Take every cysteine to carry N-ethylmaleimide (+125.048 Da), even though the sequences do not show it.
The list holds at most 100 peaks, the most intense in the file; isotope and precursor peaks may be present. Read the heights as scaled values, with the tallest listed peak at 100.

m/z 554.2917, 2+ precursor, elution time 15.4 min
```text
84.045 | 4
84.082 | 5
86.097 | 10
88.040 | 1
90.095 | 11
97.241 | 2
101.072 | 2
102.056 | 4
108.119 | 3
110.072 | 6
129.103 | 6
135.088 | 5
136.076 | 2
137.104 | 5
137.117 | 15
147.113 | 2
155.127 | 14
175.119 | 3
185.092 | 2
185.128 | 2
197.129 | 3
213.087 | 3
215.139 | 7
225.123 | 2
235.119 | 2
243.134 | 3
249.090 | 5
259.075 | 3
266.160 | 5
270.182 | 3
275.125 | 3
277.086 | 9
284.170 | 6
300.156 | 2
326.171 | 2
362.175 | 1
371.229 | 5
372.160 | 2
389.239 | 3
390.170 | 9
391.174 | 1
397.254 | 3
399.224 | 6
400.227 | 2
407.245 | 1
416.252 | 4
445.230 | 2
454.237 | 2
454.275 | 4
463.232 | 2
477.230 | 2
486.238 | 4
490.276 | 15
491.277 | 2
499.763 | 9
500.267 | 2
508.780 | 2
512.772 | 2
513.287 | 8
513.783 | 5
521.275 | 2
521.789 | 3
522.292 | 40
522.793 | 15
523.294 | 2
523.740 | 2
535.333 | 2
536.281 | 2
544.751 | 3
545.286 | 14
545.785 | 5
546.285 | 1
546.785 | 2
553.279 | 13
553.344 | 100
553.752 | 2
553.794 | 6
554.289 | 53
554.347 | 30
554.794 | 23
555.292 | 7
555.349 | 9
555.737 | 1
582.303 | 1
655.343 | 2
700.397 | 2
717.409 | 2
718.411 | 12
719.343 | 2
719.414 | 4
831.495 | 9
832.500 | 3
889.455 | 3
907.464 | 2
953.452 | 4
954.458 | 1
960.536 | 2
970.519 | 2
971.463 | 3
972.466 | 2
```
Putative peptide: M[Oxidation]EIYR[Label:13C(6)15N(4)]PHK[Label:13C(6)15N(2)]
Chance of being right: 0.99
Could also be: none
Mods: oxidation on M1, a heavy SILAC label on R5 and a heavy SILAC label on K8
Theoretical neutral mass: 1106.5662 Da
Precursor mass error: +2.4 ppm
Backbone bonds with an ion: 5 of 7
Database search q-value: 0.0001
Protein match: Histone deacetylase HDAC1 (HDAC1, Q94517)
Protein positions: 49-56
Measured neutral mass: 1106.569 Da
Order taken from the database: Y4-R5, P6-H7
Peak assignments: 155.127 y1 +K[Label:13C(6)15N(2)], 389.239 y3 +PH, 718.411 y5 +YR[Label:13C(6)15N(4)], 831.495 y6 +I, 416.252 y6^2, 960.536 y7 +E, 277.086 b2 +M[Oxidation]E, 390.170 b3 +I, 719.343 b5 +YR[Label:13C(6)15N(4)], 953.452 b7 +PH, 477.230 b7^2, 137.117 y1-H2O, 371.229 y3-H2O, 213.087 b2-CH4SO, 259.075 b2-H2O, 326.171 b3-CH4SO, 372.160 b3-H2O, 655.343 b5-CH4SO, 889.455 b7-CH4SO, 249.090 a2, 362.175 a3, 522.292 p-CH4SO^2, 545.286 p-H2O^2, 554.289 p^2, 84.045 immonium E-H2O, 86.097 immonium L/I, 102.056 immonium E, 110.072 immonium H, 136.076 immonium Y, 391.174 b3 isotope, 522.793 p-CH4SO^2 isotope, 523.294 p-CH4SO^2 2nd isotope, 545.785 p-H2O^2 isotope, 546.285 p-H2O^2 2nd isotope, 546.785 p-H2O^2 3rd isotope, 554.794 p^2 isotope, 555.292 p^2 2nd isotope, 719.414 y5 isotope, 832.500 y6 isotope, 954.458 b7 isotope

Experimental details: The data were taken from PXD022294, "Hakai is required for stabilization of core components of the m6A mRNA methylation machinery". Biological source: Drosophila melanogaster. The sample: strain: S2R+; material: cells; silac mix: Hakai knockdown (heavy) vs lacZ control knockdown (light), forward. Proteolysis: trypsin. Mass spectrometer: Q Exactive Plus. Fragmentation method: HCD.